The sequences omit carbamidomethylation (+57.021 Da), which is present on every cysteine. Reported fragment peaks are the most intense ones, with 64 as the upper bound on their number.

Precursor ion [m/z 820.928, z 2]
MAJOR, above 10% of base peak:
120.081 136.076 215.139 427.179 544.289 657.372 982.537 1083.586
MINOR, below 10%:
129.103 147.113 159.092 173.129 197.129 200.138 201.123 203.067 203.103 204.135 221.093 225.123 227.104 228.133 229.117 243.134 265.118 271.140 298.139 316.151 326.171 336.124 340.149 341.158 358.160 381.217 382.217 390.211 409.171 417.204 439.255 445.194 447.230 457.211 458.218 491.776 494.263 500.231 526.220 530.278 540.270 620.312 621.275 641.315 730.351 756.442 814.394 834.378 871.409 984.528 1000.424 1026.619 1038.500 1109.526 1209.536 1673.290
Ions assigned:
- 159.092: imm W
- 173.129: internal-SI-CO
- 201.123: internal-SI
- 203.067: internal-DS
- 204.135: y2
- 215.139: a2
- 225.123: b2-H2O
- 227.104: internal-PE
- 229.117: internal-LD
- 243.134: b2
- 298.139: internal-LDS-H2O
- 316.151: internal-LDS
- 326.171: internal-PEV
- 340.149: b3-H2O
- 358.160: b3
- 390.211: y3
- 427.179: b4-H2O
- 439.255: internal-PEVL
- 445.194: b4
- 491.776: y9^2
- 540.270: b5-H2O
- 544.289: y5
- 641.315: b6-H2O
- 657.372: y6
- 756.442: y7
- 982.537: y9
- 1083.586: y10
Candidates:
1. ELDSITPEVLPGWKG 99%
Mods: none
Theoretical neutral mass: 1639.8457 Da
Cleavages seen: 10 of 14
Species: Homo sapiens
Order taken from the database: E1-L2, P7-E8, P11-G12, K14-G15

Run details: The sample is from Homo sapiens. Sample conditions: run type: fraction series; strain: Hep3B; material: cells; health: hepatocellular carcinoma; method: Q Exactive, data-dependent LC-MS/MS; fraction: fraction 5. MS/MS fragmentation: HCD.